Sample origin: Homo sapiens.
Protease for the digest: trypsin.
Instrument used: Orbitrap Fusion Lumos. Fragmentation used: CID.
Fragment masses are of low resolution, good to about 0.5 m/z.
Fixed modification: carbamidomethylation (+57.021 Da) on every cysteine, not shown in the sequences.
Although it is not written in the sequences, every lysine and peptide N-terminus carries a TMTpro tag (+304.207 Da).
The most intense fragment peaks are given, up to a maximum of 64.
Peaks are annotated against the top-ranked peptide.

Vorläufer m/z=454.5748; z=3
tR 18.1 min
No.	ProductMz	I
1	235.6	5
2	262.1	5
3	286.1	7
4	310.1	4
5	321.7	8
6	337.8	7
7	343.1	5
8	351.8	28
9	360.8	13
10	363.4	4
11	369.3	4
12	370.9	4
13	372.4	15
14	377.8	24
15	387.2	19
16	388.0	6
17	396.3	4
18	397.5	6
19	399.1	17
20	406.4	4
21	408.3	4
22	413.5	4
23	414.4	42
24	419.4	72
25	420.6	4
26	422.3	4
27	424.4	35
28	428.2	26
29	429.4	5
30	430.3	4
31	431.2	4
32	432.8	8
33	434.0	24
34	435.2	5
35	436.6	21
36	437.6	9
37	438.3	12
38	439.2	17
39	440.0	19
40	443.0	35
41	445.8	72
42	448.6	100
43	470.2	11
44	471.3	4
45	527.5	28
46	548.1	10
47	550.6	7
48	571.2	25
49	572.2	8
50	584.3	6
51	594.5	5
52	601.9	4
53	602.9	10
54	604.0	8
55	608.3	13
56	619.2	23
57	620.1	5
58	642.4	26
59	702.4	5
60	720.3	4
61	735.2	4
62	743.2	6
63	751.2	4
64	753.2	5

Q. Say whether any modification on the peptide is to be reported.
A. Modifications to report: none.

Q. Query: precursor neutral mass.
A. 1360.703 Da, obtained as 3 × (m/z − 1.00728).

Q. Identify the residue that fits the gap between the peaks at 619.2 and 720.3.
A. The gap equals 101.1 and corresponds to threonine (T), which has a residue mass of 101.0.

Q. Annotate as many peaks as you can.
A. parent-H2O³⁺ (448.6); y5 (571.2); b1 (434.0); b3 (619.2); b5-H2O²⁺ (387.2); y3 (399.1); y7²⁺ (372.4); y4 (470.2); b2 (548.1); y6²⁺ (321.7); y5 13C (572.2); y5²⁺ (286.1); y7 (743.2); b1 13C (435.2); b3 13C (620.1); y2 (262.1); b4 (720.3); y4 13C (471.3)

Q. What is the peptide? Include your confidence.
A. ENATATAHSR - 0.99

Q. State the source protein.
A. NHS-like protein 2 (NHSL2, Q5HYW2), residues 101 to 110.

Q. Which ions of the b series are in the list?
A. b1, b2, b3 and b4.

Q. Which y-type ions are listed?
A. y2, y3, y4, y5, y6 and y7.